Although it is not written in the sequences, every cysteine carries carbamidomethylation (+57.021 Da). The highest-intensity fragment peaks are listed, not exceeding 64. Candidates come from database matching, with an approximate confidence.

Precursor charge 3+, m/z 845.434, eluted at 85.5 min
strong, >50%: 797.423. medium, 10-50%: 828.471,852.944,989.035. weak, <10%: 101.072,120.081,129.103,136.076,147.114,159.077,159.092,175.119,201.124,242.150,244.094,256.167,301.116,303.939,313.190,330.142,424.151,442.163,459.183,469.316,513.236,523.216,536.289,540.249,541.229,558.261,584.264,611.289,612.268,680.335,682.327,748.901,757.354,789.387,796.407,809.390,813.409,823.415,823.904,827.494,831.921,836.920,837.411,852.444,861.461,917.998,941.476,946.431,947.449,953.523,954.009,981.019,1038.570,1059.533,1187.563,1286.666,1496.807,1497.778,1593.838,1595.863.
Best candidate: GTGNEVAALQPPLVQLHEGSPYTR [90%]
Elemental formula: C111H176N32O36 | Calculated monoisotopic mass: 2533.2925 Da | Protein: Collagen alpha-1(XVIII) chain (Col18a1, P39061) | Organism: Mus musculus | Order not fixed by the main ion series: G1-T2, G3-N4, P12-L13, G19-S20, P21-T23
Assignments: 101.072 -> Q immonium, 136.076 -> Y immonium, 159.077 -> b2+, 175.119 -> y1+, 242.150 -> LQ internal, 244.094 -> NE internal, 256.167 -> AAL internal, 301.116 -> GNE internal, 313.190 -> ALQ internal, 330.142 -> b4+, 442.163 -> b5-NH3+, 459.183 -> b5+, 536.289 -> y4+, 540.249 -> b6-H2O+, 541.229 -> b6-NH3+, 558.261 -> b6+, 611.289 -> b7-H2O+, 612.268 -> b7-NH3+, 680.335 -> y6+, 682.327 -> b8-H2O+, 748.901 -> y13++, 797.423 -> y14++, 809.390 -> y7+, 813.409 -> b9+, 852.444 -> y15-H2O++, 852.944 -> y15-NH3++, 861.461 -> y15++, 917.998 -> y16++, 941.476 -> b10+, 946.431 -> y8+, 953.523 -> y17++, 989.035 -> y18++, 1038.570 -> y19++, 1059.533 -> y9+, 1187.563 -> y10+, 1286.666 -> y11+, 1496.807 -> y13+, 1593.838 -> y14+

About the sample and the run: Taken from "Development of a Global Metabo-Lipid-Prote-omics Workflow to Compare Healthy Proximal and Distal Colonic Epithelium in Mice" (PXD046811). Source species: Mus musculus. Sample conditions: genotype: wild type; health: healthy. The proteins had been digested by trypsin. Recorded with HCD fragmentation (instrument: Q Exactive HF-X).